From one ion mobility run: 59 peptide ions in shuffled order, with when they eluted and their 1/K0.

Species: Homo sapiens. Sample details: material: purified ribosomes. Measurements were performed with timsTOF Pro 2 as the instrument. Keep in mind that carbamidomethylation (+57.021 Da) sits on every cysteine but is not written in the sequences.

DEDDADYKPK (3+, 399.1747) RT 12.1 min; 1/K0 = 0.740
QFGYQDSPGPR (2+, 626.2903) RT 33.4 min; 1/K0 = 0.937
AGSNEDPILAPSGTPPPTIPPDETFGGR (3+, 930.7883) RT 84.5 min; 1/K0 = 0.992
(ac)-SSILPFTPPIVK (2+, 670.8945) RT 105.3 min; 1/K0 = 0.941
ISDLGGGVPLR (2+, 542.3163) RT 55.4 min; 1/K0 = 0.873
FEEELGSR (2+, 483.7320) RT 28.4 min; 1/K0 = 0.801
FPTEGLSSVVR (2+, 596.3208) RT 64.8 min; 1/K0 = 0.909
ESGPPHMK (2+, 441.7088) RT 9.9 min; 1/K0 = 0.754
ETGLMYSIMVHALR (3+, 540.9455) RT 90.9 min; 1/K0 = 0.836
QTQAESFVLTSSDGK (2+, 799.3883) RT 50.4 min; 1/K0 = 1.035
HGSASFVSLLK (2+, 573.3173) RT 59.1 min; 1/K0 = 0.903
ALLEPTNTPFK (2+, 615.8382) RT 65.6 min; 1/K0 = 0.916
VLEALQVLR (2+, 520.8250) RT 76.2 min; 1/K0 = 0.859
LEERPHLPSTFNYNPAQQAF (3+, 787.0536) RT 76.8 min; 1/K0 = 0.915
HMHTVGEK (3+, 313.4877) RT 6.7 min; 1/K0 = 0.672
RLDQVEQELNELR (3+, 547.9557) RT 67.1 min; 1/K0 = 0.827
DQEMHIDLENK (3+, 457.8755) RT 42.7 min; 1/K0 = 0.742
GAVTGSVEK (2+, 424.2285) RT 17.5 min; 1/K0 = 0.756
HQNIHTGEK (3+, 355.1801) RT 3.8 min; 1/K0 = 0.678
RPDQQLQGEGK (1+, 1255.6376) RT 10.4 min; 1/K0 = 1.524
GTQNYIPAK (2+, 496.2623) RT 26.1 min; 1/K0 = 0.801
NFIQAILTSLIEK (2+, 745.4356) RT 105.9 min; 1/K0 = 1.001
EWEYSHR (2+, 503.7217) RT 17.8 min; 1/K0 = 0.804
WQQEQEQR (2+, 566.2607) RT 11.4 min; 1/K0 = 0.854
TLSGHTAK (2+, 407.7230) RT 5.0 min; 1/K0 = 0.756
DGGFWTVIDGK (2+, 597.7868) RT 86.7 min; 1/K0 = 0.885
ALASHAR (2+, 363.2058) RT 6.8 min; 1/K0 = 0.741
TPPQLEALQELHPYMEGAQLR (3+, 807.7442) RT 89.2 min; 1/K0 = 0.978
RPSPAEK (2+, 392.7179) RT 5.2 min; 1/K0 = 0.750
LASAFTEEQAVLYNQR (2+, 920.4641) RT 69.7 min; 1/K0 = 1.112
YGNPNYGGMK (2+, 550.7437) RT 22.9 min; 1/K0 = 0.864
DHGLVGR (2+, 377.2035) RT 12.2 min; 1/K0 = 0.722
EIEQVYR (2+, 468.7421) RT 26.8 min; 1/K0 = 0.795
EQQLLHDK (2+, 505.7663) RT 13.9 min; 1/K0 = 0.822
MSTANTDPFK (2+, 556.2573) RT 37.3 min; 1/K0 = 0.852
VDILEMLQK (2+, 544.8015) RT 91.0 min; 1/K0 = 0.827
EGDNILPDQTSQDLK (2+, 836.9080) RT 54.1 min; 1/K0 = 1.051
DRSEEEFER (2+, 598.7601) RT 15.7 min; 1/K0 = 0.880
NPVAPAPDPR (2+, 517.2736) RT 26.2 min; 1/K0 = 0.842
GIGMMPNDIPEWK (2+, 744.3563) RT 83.5 min; 1/K0 = 1.003
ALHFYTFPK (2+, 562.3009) RT 59.2 min; 1/K0 = 0.942
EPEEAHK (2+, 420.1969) RT 2.2 min; 1/K0 = 0.742
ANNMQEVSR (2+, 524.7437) RT 13.0 min; 1/K0 = 0.825
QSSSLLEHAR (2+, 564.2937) RT 19.6 min; 1/K0 = 0.876
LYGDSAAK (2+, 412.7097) RT 13.7 min; 1/K0 = 0.762
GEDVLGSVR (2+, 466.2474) RT 37.6 min; 1/K0 = 0.808
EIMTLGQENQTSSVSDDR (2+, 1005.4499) RT 50.1 min; 1/K0 = 1.139
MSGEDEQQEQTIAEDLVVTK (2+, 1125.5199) RT 72.4 min; 1/K0 = 1.205
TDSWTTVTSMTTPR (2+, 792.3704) RT 65.7 min; 1/K0 = 1.020
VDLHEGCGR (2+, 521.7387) RT 13.7 min; 1/K0 = 0.859
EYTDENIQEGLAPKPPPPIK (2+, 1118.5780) RT 62.4 min; 1/K0 = 1.206
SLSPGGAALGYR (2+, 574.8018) RT 46.7 min; 1/K0 = 0.878
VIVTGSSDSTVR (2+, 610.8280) RT 27.2 min; 1/K0 = 0.897
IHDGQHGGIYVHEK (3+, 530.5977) RT 11.6 min; 1/K0 = 0.806
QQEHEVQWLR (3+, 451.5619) RT 36.8 min; 1/K0 = 0.762
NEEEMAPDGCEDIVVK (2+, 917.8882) RT 53.4 min; 1/K0 = 1.092
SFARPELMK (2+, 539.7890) RT 37.8 min; 1/K0 = 0.961
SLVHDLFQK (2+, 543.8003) RT 54.3 min; 1/K0 = 0.875
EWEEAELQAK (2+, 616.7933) RT 43.5 min; 1/K0 = 0.912